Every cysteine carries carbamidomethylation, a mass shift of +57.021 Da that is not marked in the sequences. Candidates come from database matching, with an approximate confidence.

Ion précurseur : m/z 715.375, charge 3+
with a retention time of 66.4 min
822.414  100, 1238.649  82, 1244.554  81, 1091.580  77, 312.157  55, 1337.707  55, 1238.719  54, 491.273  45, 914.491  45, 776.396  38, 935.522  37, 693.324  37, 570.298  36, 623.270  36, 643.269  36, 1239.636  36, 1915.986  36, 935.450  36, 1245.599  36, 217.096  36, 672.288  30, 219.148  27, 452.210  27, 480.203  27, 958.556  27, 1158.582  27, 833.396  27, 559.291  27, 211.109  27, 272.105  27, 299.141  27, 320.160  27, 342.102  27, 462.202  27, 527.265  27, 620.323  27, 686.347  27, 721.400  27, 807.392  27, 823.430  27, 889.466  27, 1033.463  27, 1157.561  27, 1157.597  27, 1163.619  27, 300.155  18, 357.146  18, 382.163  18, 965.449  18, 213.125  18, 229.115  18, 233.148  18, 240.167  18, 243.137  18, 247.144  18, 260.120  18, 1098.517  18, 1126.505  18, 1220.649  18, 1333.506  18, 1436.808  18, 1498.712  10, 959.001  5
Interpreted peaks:
491.273	y4
620.323	y5
822.414	y7
935.522	y8
1091.580	y10
1238.649	y11
1337.707	y12
1436.808	y13
1915.986	y18
229.115	b2
807.392	b8
1220.649	y11-18
211.109	b2-18
312.157	b3-18
260.120	internal-TGT
320.160	internal-GYV
Proposed peptide: EVTGTGYVVFGVITTESEKK (0.90)
Calculated monoisotopic mass: 2143.1049 Da; Matched intensity: 34%; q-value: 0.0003; Measured neutral mass: 2143.103 Da; Stretches of unproven order: E1-V2, T3-Y7, G11-V12, S17-K20

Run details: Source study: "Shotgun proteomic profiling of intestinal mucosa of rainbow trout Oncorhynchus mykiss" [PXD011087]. Derived from Oncorhynchus mykiss. Sample details: material: posterior intestinal mucosa; treatment: Yersinia ruckeri biotype 2 (A7959-11) bath exposure; time: 3 days post exposure; extract: FASP tryptic digest. Cleavage enzyme: trypsin. The data come from TripleTOF 5600.